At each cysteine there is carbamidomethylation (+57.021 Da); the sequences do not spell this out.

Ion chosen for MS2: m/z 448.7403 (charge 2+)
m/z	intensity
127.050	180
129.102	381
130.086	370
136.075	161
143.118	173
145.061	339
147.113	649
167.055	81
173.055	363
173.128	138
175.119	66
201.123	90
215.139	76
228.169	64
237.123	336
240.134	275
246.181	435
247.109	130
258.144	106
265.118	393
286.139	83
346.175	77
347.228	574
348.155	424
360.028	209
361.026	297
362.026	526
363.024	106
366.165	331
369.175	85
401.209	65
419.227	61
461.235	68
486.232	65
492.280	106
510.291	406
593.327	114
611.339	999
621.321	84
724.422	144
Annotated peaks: 147.113 y1 | 246.181 y2 | 347.228 y3 | 510.291 y4 | 611.339 y5 | 724.422 y6 | 173.055 b2 | 286.139 b3 | 129.102 y1-18 | 130.086 y1-17 | 228.169 y2-18 | 492.280 y4-18 | 593.327 y5-18 | 369.175 b4-18 | 145.061 a2 | 258.144 a3 | 173.128 internal-TV-28 | 201.123 internal-TV | 215.139 internal-LT | 237.123 internal-TY-28 | 247.109 internal-TY-18 | 265.118 internal-TY | 348.155 internal-TYT-18 | 366.165 internal-TYT | 136.075 imm Y
Call: DGLTYTVK
Posterior probability: 0.90
Other possibilities: DGITYTVK 0.10
The I/L forms fit the peaks equally well.
PTMs: none
Elemental formula: C40H65N9O14
Theoretical neutral mass: 895.4651 Da
Precursor mass error: +1.1 ppm
Explained intensity: 76%
Bonds covered: 6 of 7
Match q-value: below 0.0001

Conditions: The enzyme used for digestion was trypsin. Instrument used: Q Exactive. Fragmentation used: HCD.